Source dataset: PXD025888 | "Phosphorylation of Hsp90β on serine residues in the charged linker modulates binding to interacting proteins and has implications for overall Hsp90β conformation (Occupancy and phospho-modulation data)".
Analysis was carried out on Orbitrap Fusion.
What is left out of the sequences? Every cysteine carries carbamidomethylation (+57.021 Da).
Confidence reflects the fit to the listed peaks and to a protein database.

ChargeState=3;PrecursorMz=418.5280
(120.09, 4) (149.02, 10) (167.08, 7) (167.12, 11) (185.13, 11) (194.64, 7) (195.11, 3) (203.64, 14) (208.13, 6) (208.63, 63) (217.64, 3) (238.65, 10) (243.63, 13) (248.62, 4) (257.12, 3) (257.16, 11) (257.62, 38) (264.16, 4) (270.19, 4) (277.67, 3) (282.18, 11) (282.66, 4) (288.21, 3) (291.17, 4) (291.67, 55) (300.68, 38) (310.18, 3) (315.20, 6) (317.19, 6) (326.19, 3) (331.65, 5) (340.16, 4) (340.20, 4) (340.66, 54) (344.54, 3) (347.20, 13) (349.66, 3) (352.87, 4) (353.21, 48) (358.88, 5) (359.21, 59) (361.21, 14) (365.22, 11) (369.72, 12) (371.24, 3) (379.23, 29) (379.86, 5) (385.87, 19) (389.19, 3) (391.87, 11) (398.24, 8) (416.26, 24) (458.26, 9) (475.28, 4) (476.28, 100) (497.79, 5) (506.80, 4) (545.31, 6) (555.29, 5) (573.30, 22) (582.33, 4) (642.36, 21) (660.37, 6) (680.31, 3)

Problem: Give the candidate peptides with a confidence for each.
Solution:
#1 R(+10)R(+10)T(ph)PS(ph)PPPR(+10) (confidence 99%)

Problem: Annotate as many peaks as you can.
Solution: 185.13 y1 | 282.18 y2 | 379.23 y3 | 476.28 y4 | 238.65 y4^2+ | 167.12 b2^2+ | 257.62 b3^2+ | 545.31 y5-H3PO4 | 642.36 y6-H3PO4 | 416.26 b3-H3PO4 | 208.63 b3-H3PO4^2+ | 248.62 b3-H2O^2+ | 257.16 b4-H3PO4^2+ | 680.31 b5-H3PO4 | 340.66 b5-H3PO4^2+ | 389.19 b6-H3PO4^2+ | 385.87 parent-H3PO4^3+ | 195.11 PP internal